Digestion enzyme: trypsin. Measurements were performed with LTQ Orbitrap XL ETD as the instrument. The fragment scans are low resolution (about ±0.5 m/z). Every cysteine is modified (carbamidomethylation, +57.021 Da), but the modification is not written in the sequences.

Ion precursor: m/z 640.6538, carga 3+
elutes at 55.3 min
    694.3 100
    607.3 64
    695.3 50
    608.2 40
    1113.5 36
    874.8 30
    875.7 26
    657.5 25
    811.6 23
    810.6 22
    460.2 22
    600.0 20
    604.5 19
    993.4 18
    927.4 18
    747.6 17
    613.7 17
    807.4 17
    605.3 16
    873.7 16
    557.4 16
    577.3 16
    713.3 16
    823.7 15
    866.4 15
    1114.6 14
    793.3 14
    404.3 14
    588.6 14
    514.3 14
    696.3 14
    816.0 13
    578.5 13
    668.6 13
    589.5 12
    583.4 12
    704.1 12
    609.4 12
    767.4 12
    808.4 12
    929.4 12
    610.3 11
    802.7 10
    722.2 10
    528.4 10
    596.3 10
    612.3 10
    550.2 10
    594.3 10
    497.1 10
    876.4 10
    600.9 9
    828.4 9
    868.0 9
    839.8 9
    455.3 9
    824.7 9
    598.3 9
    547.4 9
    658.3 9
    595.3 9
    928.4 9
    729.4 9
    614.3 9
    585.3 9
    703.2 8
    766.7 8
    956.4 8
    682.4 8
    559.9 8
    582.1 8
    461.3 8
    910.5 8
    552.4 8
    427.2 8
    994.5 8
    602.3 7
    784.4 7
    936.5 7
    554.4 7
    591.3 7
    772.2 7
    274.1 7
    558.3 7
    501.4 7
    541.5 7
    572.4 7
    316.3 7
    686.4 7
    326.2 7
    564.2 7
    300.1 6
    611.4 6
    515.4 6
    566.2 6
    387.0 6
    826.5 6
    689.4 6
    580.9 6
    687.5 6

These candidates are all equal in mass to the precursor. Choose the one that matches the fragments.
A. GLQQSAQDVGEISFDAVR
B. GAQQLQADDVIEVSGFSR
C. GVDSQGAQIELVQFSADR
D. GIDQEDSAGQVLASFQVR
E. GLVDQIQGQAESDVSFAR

Answer: A
How many b and y ions match? 22 for A, 6 for B, 4 for C, 9 for D and 7 for E.

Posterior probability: 99%
Ions assigned: y2 (274.1), y7++ (404.3), b4 (427.2), y4 (460.2), y4 isotope (461.3), b5 (514.3), b5 isotope (515.4), b11++ (557.4), b6 (585.3), y11++ (604.5), y5 (607.3), b13++ (657.5), y6 (694.3), y6 isotope (695.3), y13++ (704.1), b7 (713.3), y14++ (747.6), y7 (807.4), y15++ (811.6), b8 (828.4), b17++ (873.7), b9 (927.4), b9 isotope (928.4), y8 (936.5), y9 (993.4), y9 isotope (994.5), b11 (1113.5), b11 isotope (1114.6)